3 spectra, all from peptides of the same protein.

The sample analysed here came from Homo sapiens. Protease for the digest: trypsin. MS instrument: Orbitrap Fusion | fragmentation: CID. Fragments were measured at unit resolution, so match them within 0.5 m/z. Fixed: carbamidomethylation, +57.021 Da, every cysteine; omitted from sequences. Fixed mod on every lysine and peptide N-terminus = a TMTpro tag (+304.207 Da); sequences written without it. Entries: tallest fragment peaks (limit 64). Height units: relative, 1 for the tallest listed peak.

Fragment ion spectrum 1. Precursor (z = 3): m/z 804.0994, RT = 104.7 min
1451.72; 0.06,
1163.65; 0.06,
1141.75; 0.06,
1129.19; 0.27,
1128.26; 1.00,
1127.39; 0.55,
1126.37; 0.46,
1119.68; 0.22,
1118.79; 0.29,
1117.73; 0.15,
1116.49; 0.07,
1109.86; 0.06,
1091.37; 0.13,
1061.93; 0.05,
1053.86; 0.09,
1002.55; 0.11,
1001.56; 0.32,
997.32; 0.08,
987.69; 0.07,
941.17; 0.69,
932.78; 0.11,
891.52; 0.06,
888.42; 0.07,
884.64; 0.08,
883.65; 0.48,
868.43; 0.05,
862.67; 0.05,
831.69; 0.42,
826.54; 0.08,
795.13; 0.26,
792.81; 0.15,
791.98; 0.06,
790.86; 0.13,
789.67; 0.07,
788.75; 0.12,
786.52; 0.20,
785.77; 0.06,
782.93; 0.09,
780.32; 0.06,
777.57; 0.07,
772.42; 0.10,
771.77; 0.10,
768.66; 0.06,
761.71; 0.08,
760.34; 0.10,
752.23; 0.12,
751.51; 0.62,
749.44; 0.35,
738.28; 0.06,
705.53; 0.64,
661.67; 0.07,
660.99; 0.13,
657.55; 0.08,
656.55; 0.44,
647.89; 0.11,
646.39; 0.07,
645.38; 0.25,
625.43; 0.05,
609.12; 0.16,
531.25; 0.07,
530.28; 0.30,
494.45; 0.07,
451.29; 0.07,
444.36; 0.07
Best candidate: NQSDLKDLQDDIQNR (secure)
Labelled peaks:
* 530.28 = y4
* 531.25 = y4 isotope
* 645.38 = y5
* 646.39 = y5 isotope
* 647.89 = b6++
* 705.53 = b7++
* 749.44 = b4
* 760.34 = y6
* 831.69 = y11++
* 862.67 = b5
* 883.65 = b10++
* 888.42 = y7
* 932.78 = y13++
* 941.17 = b11++
* 987.69 = y14-H2O++
* 1001.56 = y8
* 1002.55 = y8 isotope
* 1061.93 = b13++
* 1116.49 = y9
* 1118.79 = b14++

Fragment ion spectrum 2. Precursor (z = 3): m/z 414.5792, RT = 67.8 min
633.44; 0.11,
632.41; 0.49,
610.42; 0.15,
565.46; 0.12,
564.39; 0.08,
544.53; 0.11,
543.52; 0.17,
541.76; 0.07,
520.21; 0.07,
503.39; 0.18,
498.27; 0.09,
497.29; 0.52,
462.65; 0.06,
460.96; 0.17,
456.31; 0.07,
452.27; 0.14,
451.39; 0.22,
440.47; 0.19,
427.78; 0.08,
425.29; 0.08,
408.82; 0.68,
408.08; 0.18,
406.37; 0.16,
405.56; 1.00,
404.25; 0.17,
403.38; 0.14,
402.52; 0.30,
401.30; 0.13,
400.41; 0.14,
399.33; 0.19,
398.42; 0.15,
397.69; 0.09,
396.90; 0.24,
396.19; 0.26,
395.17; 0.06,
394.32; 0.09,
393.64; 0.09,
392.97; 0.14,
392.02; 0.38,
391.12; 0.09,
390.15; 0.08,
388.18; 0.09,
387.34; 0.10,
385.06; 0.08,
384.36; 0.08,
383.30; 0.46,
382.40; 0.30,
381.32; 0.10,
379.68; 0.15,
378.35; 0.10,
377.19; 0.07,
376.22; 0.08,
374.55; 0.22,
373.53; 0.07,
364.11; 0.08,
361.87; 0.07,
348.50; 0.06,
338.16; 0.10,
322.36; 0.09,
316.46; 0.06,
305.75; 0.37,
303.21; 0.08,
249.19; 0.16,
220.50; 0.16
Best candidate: VVEIGHQR (secure)
Labelled peaks:
* 249.19 = y4++
* 303.21 = y2
* 305.75 = y5++
* 376.22 = a1
* 404.25 = b1
* 408.82 = prec-H2O+++
* 497.29 = y4
* 498.27 = y4 isotope
* 503.39 = b2
* 610.42 = y5
* 632.41 = b3
* 633.44 = b3 isotope

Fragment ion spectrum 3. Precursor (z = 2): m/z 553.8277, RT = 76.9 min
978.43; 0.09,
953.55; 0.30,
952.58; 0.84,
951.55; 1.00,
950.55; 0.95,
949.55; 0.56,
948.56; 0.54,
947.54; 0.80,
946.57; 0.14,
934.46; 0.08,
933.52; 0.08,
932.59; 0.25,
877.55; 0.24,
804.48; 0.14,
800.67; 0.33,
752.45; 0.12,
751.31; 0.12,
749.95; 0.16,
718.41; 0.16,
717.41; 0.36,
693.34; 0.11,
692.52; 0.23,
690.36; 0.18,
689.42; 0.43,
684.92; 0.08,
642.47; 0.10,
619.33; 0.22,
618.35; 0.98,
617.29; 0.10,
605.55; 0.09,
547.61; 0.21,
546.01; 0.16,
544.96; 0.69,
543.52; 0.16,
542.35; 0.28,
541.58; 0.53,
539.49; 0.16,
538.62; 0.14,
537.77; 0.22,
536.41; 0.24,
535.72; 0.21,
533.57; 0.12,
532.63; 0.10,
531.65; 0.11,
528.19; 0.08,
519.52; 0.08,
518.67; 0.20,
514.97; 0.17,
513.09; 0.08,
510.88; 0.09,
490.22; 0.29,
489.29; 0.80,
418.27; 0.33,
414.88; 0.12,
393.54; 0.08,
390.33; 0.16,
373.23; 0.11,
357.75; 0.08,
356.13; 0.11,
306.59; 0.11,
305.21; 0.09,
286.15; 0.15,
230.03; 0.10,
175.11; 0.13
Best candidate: LAEVSQR (probable)
Labelled peaks:
* 175.11 = y1
* 286.15 = y2-NH3
* 390.33 = a1
* 418.27 = b1
* 489.29 = y4 or b2
* 544.96 = prec-H2O++
* 618.35 = y5 or b3
* 689.42 = y6
* 690.36 = y6 isotope
* 717.41 = b4
* 718.41 = b4 isotope
* 804.48 = b5
* 932.59 = b6
* 933.52 = b6 isotope

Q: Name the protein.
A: Microtubule-actin cross-linking factor 1, isoforms 1/2/3/4/5 (MACF1, Q9UPN3).